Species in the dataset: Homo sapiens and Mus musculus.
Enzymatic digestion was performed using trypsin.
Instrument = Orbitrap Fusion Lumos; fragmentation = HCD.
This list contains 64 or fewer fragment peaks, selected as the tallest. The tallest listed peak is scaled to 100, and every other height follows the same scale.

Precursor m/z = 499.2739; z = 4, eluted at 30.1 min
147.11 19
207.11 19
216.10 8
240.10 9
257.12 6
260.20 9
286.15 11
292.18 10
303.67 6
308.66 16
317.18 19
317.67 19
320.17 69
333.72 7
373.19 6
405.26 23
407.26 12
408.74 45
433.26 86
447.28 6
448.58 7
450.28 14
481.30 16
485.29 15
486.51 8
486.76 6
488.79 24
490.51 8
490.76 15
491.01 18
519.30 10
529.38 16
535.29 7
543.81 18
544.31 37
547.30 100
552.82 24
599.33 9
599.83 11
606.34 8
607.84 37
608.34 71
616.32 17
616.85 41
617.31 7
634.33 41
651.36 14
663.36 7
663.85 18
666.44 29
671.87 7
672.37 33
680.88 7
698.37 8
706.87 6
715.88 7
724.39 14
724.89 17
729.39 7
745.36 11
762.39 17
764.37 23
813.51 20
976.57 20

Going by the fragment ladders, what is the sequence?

Neutral precursor mass: 1993.066 Da, from m/z 499.2739 at charge 4+.

y series, read from the C-terminus, starting from water plus a proton (19.018):
y1 147.11: +128.09 = K
y2 260.20: +113.09 = L/I
y4 529.38: +269.18 = a gap consistent with L/I + R
y5 666.44: +137.06 = H
y6 813.51: +147.07 = F
y7 976.57: +163.06 = Y
What is left from the last y ion to MH+: 1017.50 = an unassigned stretch

b ladder, read from the N-terminal end, beginning with a proton (1.007):
b2 320.17: +319.16 = a gap consistent with R + Y
b3 433.26: +113.09 = L/I
b4 547.30: +114.04 = N
b5 634.33: +87.03 = S
b6 762.39: +128.06 = Q

Joining the ladders at b 762.39 and y 976.57: 256.12 = a gap consistent with Q + Q

These steps get as far as {319.16}LNSQ{256.12}YFH{269.18}LK, leaving the gaps open. I and L are not distinguished.

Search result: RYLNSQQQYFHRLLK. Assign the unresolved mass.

319.16: RY, 319.164 by calculation
256.12: QQ, 256.117 by calculation
269.18: RL, 269.185 by calculation
The whole peptide comes to 1993.065 Da, against 1993.066 measured.

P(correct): 99%
Fragment annotation: 147.11 [y1], 260.20 [y2], 529.38 [y4], 666.44 [y5], 333.72 [y5^2+], 813.51 [y6], 407.26 [y6^2+], 976.57 [y7], 488.79 [y7^2+], 552.82 [y8^2+], 616.85 [y9^2+], 680.88 [y10^2+], 724.39 [y11^2+], 320.17 [b2], 433.26 [b3], 547.30 [b4], 634.33 [b5], 317.67 [b5^2+], 762.39 [b6], 544.31 [y8-NH3^2+], 608.34 [y9-NH3^2+], 672.37 [y10-NH3^2+], 715.88 [y11-NH3^2+], 616.32 [b5-H2O], 617.31 [b5-NH3], 308.66 [b5-H2O^2+], 745.36 [b6-NH3], 373.19 [b6-NH3^2+], 292.18 [a2], 405.26 [a3], 519.30 [a4], 606.34 [a5], 216.10 [int. SQ], 257.12 [int. QQ], 724.89 [y11^2+ isotope]